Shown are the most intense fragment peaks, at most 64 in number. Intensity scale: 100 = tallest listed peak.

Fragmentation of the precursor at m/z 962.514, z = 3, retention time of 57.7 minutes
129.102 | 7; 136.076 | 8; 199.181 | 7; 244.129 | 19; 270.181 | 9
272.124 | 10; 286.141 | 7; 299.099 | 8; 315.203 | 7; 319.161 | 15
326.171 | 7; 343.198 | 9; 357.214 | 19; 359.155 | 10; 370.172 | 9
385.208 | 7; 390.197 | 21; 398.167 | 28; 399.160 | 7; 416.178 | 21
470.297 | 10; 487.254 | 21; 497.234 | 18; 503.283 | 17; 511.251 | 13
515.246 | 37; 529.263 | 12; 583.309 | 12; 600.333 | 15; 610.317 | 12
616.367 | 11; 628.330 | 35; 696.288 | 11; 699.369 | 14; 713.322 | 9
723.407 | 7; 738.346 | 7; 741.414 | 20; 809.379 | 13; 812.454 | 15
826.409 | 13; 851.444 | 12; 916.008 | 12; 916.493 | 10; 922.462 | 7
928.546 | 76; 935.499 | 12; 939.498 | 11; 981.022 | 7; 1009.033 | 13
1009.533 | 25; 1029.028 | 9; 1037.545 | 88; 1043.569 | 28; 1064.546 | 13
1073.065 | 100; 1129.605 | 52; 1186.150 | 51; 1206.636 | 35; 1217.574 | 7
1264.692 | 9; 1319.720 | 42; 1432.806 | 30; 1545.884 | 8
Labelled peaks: 319.16 is y3 | 390.20 is y4 | 503.28 is y5 | 616.37 is y6 | 928.55 is y9 | 1043.57 is y10 | 1206.64 is y11 | 1319.72 is y12 | 1432.81 is y13 | 1545.88 is y14 | 916.01 is y17^2 | 1009.03 is y19^2 | 1037.55 is y20^2 | 1073.07 is y21^2 | 1129.61 is y22^2 | 1186.15 is y23^2 | 272.12 is b3 | 359.16 is b4 | 416.18 is b5 | 515.25 is b6 | 628.33 is b7 | 741.41 is b8 | 812.45 is b9 | 129.10 is y1-H2O | 1029.03 is y20-NH3^2 | 1064.55 is y21-NH3^2 | 398.17 is b5-H2O | 497.23 is b6-H2O | 610.32 is b7-H2O | 723.41 is b8-H2O | 244.13 is a3 | 487.25 is a6 | 600.33 is a7 | 270.18 is internal-GVL | 343.20 is internal-VSGV | 357.21 is internal-SGVL | 136.08 is imm Y | 1009.53 is y19^2 iso1
Assignment: GDVSGVLIAGGENGNIILYDPSKIIAGDK
Estimated confidence: firm, 99%
Modified residues: none
Share of listed intensity explained: 80%
Protein match: Protein transport protein Sec31A (SEC31A, O94979)
Taxon: Homo sapiens
Order taken from the database: G1-V3, G11-E12, N13-N15, P21-K23, G27-K29

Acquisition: Species: Homo sapiens. The protein sample was treated with trypsin for digestion. Dissociation method: HCD.